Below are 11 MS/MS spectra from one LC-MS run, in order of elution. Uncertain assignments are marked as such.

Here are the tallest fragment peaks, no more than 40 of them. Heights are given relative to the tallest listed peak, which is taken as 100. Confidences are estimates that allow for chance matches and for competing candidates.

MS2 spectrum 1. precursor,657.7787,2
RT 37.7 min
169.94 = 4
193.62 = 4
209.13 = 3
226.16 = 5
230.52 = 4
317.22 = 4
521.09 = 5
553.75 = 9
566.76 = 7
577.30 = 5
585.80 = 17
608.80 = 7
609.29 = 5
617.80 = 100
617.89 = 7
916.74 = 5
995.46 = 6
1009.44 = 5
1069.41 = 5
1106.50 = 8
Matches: none found

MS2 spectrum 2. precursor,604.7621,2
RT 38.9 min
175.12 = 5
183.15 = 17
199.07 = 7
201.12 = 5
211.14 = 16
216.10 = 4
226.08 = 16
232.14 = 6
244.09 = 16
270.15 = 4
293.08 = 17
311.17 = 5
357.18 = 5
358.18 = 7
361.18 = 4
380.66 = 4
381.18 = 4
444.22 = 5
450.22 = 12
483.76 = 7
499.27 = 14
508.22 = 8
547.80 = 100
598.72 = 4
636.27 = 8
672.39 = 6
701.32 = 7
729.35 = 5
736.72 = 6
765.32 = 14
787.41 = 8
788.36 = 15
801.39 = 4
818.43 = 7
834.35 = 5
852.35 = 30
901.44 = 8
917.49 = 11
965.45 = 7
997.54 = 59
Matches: no peptide assigned

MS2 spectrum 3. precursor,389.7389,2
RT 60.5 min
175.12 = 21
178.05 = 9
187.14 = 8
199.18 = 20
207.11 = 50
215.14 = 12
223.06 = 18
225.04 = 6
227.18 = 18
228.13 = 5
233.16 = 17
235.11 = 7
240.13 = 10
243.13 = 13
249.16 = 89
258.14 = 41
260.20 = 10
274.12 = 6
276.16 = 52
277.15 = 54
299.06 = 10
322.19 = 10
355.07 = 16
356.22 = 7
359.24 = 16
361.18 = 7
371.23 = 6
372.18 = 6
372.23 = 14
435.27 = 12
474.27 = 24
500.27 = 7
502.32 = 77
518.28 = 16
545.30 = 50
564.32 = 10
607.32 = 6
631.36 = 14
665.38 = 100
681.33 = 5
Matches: not identified

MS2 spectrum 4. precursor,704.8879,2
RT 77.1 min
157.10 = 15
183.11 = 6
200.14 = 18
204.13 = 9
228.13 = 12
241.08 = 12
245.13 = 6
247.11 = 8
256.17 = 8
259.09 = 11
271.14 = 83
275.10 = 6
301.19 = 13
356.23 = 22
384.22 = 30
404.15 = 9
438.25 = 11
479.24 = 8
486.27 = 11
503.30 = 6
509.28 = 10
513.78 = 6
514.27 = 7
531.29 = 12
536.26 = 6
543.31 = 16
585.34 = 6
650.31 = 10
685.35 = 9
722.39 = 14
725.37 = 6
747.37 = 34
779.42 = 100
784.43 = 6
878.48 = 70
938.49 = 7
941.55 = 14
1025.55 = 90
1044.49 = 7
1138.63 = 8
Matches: no confident match

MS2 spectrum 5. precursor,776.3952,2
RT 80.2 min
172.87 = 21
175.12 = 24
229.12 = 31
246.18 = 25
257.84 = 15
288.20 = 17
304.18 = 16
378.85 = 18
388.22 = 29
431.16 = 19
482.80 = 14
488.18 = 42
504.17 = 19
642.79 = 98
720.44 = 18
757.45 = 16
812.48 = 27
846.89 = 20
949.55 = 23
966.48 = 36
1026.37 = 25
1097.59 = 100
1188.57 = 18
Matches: {"MENEVHAPIDGIVK": "leaning"}
Ion assignments: y_2 = 246.18 | b_4 = 504.17 | y_8 = 812.48 | y_9 = 949.55

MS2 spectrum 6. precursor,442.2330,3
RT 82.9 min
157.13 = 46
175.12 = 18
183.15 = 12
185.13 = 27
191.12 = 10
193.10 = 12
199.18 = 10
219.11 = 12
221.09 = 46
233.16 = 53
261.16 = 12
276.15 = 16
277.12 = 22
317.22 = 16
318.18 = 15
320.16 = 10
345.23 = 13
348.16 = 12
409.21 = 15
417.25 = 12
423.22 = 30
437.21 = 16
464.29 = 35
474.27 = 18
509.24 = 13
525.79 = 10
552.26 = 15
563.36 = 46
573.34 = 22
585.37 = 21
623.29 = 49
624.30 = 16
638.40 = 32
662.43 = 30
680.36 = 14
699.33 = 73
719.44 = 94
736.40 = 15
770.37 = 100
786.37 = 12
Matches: unidentified
Several fragments fit a peptide of similar m/z: YGVVFAVK [z=2] - b_2 = 221.09 | y_3 = 317.22 | b_3 = 320.16 | y_4 = 464.29 | y_5 = 563.36 | y_6 = 662.43 | y_7 = 719.44 | b_7 = 736.40

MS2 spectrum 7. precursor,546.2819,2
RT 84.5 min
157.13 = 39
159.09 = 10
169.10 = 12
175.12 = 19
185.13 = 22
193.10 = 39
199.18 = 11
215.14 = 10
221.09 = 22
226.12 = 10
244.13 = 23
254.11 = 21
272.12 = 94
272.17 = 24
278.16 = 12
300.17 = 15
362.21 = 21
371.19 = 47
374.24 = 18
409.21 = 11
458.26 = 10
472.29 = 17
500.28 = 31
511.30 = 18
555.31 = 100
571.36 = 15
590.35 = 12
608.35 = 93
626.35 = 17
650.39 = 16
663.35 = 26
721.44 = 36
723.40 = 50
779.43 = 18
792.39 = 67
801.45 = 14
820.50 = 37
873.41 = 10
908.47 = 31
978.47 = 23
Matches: {"IWEYPVER": "fairly confident"}
Ion assignments: imm(W) = 159.09 | y_1 = 175.12 | b_2 = 300.17 | y_4 = 500.28 | y_5 = 663.35 | y_6 = 792.39 | y_7 = 978.47

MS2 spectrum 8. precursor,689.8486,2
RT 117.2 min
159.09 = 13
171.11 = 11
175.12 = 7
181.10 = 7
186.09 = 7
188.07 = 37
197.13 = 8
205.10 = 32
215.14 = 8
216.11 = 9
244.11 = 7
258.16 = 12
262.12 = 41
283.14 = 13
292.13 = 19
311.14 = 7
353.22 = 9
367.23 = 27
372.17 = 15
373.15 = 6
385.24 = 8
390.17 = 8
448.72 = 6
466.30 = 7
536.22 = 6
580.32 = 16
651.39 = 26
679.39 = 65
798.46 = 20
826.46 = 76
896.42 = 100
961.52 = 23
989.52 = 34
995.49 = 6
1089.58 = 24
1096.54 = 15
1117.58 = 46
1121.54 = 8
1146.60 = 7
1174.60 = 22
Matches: no reliable match

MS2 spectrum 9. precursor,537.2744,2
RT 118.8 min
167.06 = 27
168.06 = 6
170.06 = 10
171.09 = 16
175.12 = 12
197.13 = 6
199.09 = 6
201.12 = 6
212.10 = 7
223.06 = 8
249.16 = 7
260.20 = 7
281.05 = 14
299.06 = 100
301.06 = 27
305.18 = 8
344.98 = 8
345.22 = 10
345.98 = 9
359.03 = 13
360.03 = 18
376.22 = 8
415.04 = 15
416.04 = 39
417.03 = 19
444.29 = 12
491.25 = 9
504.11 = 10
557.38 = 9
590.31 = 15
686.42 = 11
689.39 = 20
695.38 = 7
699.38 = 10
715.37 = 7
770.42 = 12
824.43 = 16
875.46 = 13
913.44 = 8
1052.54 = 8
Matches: no peptide assigned

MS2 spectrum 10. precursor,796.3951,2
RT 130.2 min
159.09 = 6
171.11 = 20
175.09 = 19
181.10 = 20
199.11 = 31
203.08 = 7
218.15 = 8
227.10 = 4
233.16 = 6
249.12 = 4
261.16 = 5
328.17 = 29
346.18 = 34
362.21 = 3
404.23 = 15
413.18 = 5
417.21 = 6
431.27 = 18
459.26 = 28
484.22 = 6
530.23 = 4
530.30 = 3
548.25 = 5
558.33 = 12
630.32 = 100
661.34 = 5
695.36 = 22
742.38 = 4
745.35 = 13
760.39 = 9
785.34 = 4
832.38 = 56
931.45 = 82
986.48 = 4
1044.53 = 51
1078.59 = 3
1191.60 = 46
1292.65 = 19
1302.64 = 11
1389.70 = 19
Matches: unidentified

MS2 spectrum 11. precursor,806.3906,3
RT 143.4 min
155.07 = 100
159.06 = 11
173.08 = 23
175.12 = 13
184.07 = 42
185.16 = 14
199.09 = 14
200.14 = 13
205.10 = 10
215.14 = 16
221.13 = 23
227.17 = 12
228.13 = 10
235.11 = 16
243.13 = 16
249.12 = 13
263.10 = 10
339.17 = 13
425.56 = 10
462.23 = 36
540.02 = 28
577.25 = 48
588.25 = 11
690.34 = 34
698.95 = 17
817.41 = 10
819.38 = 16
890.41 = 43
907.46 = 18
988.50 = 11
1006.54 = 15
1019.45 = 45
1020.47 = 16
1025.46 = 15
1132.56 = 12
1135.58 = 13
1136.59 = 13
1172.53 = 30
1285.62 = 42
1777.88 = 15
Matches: unassigned

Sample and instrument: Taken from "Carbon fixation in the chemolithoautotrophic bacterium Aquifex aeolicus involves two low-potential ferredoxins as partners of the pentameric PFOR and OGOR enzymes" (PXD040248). The biological material was derived from Aquifex aeolicus. The sample: strain: VF5; material: cells; medium: SME mineral medium with thiosulfate under H2/CO2; time: late exponential phase; extract: total protein extract (5% SDS), S-Trap digestion. Digested with trypsin. The spectra come from Q Exactive, and fragmentation was by HCD.